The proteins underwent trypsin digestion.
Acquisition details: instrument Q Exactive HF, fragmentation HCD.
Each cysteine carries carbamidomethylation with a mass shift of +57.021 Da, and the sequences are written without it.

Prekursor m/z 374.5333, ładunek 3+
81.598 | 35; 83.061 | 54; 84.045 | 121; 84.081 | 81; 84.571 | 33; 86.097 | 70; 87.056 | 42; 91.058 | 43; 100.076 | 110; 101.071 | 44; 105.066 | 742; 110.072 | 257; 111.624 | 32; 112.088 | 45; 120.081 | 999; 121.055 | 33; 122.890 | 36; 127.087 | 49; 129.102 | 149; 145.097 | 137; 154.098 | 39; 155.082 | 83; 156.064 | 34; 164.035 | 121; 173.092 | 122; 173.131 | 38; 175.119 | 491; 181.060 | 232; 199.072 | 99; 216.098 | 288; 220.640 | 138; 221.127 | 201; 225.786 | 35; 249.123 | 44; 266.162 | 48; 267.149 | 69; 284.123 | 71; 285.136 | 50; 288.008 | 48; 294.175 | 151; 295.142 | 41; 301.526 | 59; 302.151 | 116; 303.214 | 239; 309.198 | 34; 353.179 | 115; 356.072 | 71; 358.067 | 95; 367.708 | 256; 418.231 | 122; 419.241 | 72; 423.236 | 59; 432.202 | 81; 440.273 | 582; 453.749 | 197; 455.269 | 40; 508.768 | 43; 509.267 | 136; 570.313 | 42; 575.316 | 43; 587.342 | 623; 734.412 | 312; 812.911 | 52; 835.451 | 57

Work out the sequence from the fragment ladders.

The neutral mass is 1120.578 Da for the 3+ precursor at m/z 374.5333.

From the C-terminus, the y series, with water plus one proton (19.018) as its origin:
y1 175.119: +156.101 = R
y2 303.214: +128.095 = K
y3 440.273: +137.059 = H
y4 587.342: +147.069 = F
y5 734.412: +147.070 = F
y6 835.451: +101.039 = T
Remainder from the last y ion to MH+: 286.13 = residues left unassigned

Together the steps give [gap 286.13]TFFHKR, with each open stretch written as its mass.

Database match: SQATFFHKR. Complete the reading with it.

286.13 = SQA (calculated 286.128)
Its calculated mass is 1120.578 Da, and the precursor gives 1120.578.

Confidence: almost certain
Ion assignments: 84.045 [imm. Q-NH3]; 84.081 [imm. K-NH3]; 101.071 [imm. Q]; 110.072 [imm. H]; 112.088 [imm. R-NH3]; 120.081 [imm. F]; 145.097 [AT-CO internal]; 155.082 [AT-H2O internal]; 173.092 [AT internal]; 175.119 [y1]; 199.072 [b2-NH3]; 216.098 [b2]; 220.640 [y3++]; 221.127 [TF-CO internal]; 249.123 [TF internal]; 266.162 [HK internal]; 267.149 [FF-CO internal]; 285.136 [FH internal]; 294.175 [y4++]; 295.142 [FF internal]; 303.214 [y2]; 367.708 [y5++]; 418.231 [y6++]; 432.202 [FFH internal]; 440.273 [y3]; 453.749 [y7++]; 509.267 [y8-NH3++]; 570.313 [y4-NH3]; 587.342 [y4]; 734.412 [y5]; 835.451 [y6]